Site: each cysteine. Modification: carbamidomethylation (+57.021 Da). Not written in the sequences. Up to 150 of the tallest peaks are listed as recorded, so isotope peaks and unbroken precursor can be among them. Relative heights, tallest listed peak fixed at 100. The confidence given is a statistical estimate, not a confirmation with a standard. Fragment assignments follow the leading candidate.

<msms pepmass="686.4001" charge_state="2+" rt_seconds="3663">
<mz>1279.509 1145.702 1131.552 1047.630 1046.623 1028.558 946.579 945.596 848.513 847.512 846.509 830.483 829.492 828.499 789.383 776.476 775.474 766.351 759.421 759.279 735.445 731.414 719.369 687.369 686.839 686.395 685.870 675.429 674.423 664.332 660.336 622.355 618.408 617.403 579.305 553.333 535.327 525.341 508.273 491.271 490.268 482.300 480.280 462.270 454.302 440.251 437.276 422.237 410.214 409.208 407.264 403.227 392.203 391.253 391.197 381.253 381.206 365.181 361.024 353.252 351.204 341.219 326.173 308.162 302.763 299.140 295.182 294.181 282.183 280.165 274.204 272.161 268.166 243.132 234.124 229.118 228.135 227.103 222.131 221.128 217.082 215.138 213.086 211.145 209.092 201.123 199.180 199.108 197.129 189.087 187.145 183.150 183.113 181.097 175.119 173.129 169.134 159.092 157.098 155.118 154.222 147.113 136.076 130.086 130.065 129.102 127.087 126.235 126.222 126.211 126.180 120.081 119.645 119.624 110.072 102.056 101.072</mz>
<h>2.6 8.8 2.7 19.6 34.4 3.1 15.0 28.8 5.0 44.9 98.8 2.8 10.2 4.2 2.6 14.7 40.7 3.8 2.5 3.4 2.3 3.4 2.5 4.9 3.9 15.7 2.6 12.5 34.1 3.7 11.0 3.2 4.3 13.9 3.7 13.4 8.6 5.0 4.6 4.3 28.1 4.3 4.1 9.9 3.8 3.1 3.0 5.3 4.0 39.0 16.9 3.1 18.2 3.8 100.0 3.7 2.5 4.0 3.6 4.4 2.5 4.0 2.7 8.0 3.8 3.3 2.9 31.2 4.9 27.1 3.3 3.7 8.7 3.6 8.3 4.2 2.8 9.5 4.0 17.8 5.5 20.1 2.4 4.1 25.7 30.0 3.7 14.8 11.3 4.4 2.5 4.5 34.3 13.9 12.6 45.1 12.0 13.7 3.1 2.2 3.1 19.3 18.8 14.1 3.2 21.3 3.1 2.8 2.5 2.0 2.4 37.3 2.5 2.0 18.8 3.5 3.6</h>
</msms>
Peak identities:
* 147.113 = y1 +K
* 294.181 = y2 +F
* 407.264 = y3 +I
* 617.403 = y5 +PL
* 674.423 = y6 +G
* 775.474 = y7 +T
* 846.509 = y8 +A
* 1046.623 = y10 +TV
* 1145.702 = y11 +V
* 227.103 = b2 +EP
* 326.173 = b3 +V
* 129.102 = y1-H2O
* 130.086 = y1-NH3
* 828.499 = y8-H2O
* 209.092 = b2-H2O
* 308.162 = b3-H2O
* 409.208 = b4-H2O
* 508.273 = b5-H2O
* 102.056 = a1
* 199.108 = a2
* 686.395 = precursor 2+
* 169.134 = int(PV-CO)
* 173.129 = int(VT-CO)
* 183.113 = int(VT-H2O)
* 183.150 = int(PL-CO)
* 197.129 = int(PV)
* 201.123 = int(VT)
* 211.145 = int(PL)
* 268.166 = int(GPL)
* 272.161 = int(TVA)
* 120.081 = immonium F
* 295.182 = y2 isotope
* 410.214 = b4-H2O isotope
* 618.408 = y5 isotope
* 675.429 = y6 isotope
* 776.476 = y7 isotope
* 847.512 = y8 isotope
* 848.513 = y8 2nd isotope
* 1047.630 = y10 isotope
Candidates, best first:
#1 EPVTVATGPLIFK: high
Modified residues: none; Molecular formula: C65H106N14O18; Calculated monoisotopic mass: 1370.7810 Da; Precursor mass error: +3.4 ppm; Share of listed intensity explained: 56%; Cleavages seen: 9 of 12; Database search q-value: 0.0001

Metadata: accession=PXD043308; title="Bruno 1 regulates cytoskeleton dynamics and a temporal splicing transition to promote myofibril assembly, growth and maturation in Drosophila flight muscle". Material from Drosophila melanogaster was analysed. The sample: material: flight muscle. Proteolytic enzyme: trypsin. The fragmentation method was HCD, and the measurements were made on Q Exactive HF.